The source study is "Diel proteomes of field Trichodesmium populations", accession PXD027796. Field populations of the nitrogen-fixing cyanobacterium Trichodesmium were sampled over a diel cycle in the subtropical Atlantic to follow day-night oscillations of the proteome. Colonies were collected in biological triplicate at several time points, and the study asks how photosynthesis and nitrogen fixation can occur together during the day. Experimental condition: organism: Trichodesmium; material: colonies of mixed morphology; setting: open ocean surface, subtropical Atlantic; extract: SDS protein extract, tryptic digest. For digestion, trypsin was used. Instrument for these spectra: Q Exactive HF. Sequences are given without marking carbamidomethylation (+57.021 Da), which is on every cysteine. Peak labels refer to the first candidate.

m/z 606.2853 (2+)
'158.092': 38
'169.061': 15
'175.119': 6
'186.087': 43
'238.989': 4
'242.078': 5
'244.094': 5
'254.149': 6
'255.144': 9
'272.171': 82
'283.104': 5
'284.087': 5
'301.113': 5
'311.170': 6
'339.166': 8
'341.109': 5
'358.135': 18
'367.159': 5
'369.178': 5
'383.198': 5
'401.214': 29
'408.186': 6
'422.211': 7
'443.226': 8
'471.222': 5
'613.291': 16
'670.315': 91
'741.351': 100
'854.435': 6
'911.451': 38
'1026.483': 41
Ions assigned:
175.119,y1 +R
272.171,y2 +P
401.214,y3 +E
613.291,y5 +PD
670.315,y6 +G
741.351,y7 +A
854.435,y8 +L
911.451,y9 +G
1026.483,y10 +D
186.087,b2 +NA
301.113,b3 +D
358.135,b4 +G
471.222,b5 +L
255.144,y2-NH3
169.061,b2-NH3
283.104,b3-H2O
284.087,b3-NH3
341.109,b4-NH3
158.092,a2
443.226,a5
244.094,int(ADG)
Leading candidate: NADGLAGPDEPR
Reliability: secure
Modified residues: none; Calculated monoisotopic mass: 1210.5578 Da; Mass error: -1.5 ppm; Share of listed intensity explained: 91%; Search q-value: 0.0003; Stretches of unproven order: N1-A2, P8-D9